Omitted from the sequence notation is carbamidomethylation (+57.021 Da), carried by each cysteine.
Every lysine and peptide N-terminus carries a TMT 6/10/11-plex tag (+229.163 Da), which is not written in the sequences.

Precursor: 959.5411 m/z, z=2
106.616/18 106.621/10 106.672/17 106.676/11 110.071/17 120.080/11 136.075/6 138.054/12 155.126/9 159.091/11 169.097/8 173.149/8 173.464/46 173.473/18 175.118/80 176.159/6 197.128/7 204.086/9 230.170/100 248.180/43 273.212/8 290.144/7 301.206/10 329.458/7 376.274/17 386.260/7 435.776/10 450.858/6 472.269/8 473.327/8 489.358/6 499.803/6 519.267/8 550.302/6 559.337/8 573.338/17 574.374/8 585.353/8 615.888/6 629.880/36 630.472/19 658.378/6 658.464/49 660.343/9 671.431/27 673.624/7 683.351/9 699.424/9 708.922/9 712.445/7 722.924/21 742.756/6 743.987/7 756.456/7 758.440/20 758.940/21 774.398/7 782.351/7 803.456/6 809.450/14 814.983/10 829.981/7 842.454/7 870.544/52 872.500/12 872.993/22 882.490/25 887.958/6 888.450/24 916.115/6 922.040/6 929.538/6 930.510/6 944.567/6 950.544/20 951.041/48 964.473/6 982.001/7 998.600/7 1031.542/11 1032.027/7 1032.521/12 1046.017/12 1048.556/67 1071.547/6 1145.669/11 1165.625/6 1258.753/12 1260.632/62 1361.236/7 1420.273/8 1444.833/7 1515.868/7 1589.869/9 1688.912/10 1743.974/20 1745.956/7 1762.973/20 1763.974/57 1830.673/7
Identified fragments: 175.118 (y1) | 290.144 (y2) | 660.343 (y5) | 1048.556 (y8) | 1260.632 (y10) | 809.450 (y11++) | 301.206 (b1) | 658.464 (b2) | 870.544 (b4) | 998.600 (b5) | 1145.669 (b6) | 573.338 (b6++) | 1258.753 (b7) | 629.880 (b7++) | 1444.833 (b8) | 722.924 (b8++) | 1515.868 (b9) | 758.440 (b9++) | 814.983 (b10++) | 1743.974 (b11) | 872.500 (b11++) | 273.212 (a1) | 630.472 (a2) | 950.544 (p-H2O++) | 951.041 (p-NH3++) | 120.080 (imm. F) | 159.091 (imm. W) | 230.170 (tag ion) | 758.940 (b9++ iso1)
Proposed peptides:
1) AKPDQFIWALDR (confidence 0.90)
PTMs: only the fixed ones; Chemical formula: C84[13C]8H142N20[15N]2O22; Calculated monoisotopic mass: 1917.0878 Da; Cleavages seen: 10 of 11; Protein's organism: Chaetomium thermophilum; Residues whose order the peaks leave open: P3-D4

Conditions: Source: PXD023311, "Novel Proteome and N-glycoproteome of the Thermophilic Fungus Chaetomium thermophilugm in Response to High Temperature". The sample was obtained from Thermochaetoides thermophila. Recorded for this sample: strain: CGMCC 3.17990; material: mycelium; medium: CCM medium; time: 3 days growth; temperature: 30, 50 and 55 °C mixed in one TMT set; fraction: 15. Protein cleavage by trypsin. Precursors were fragmented using HCD; instrument: Q Exactive Plus.